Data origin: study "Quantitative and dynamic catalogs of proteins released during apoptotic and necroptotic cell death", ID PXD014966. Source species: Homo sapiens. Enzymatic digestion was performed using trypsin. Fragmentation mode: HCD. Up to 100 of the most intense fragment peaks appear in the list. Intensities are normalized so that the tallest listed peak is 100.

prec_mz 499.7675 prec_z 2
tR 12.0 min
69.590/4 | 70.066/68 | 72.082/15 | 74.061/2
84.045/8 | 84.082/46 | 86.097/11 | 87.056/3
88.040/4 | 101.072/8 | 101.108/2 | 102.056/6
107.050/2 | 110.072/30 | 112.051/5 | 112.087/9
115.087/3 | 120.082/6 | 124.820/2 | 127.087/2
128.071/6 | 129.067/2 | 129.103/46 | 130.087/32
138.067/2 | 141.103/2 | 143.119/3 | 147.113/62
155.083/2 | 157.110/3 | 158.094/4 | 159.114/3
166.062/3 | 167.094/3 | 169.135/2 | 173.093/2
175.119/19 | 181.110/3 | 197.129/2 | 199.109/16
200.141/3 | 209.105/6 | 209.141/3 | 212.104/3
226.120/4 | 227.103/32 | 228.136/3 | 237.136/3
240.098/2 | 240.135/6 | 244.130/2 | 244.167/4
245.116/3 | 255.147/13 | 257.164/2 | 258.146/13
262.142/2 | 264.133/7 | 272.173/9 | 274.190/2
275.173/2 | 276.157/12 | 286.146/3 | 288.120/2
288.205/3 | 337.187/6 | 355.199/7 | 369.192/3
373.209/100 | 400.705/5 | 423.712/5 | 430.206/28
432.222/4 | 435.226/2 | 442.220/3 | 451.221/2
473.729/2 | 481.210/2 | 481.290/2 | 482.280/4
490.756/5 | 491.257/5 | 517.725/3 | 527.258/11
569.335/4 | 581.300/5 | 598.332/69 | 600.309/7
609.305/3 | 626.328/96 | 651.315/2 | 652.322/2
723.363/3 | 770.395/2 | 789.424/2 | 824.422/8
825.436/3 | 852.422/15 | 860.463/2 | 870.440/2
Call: RGSEPVPEK
Confidence: very high, 99%
Other candidates: none
PTMs: none
Formula: C42H71N13O15
Calculated monoisotopic mass: 997.5193 Da
Error: +1.2 ppm
Bonds covered: 5 of 8
Species: Homo sapiens
Precursor neutral mass: 997.520 Da
Stretches of unproven order: R1-E4
Identified fragments: imm(P) (70.07); imm(V) (72.08); imm(E-18) (84.05); imm(K-17) (84.08); imm(K) (101.11); imm(E) (102.06); imm(R-17) (112.09); y(1)-18 (129.10); y(1)-17 (130.09); y(1) (147.11); int. PV-28 (169.14); int. PV (197.13); int. EP-28 (199.11); int. EP (227.10); y(2)-18 (258.15); b(5)^2 (264.13); y(2) (276.16); y(3)-18 (355.20); y(3) (373.21); b(4) (430.21); prec-17^2 (491.26); b(5) (527.26); y(5) (569.34); a(6) (598.33); b(6)-17 (609.31); b(6) (626.33); y(8)-18 (824.42); b(8) (852.42)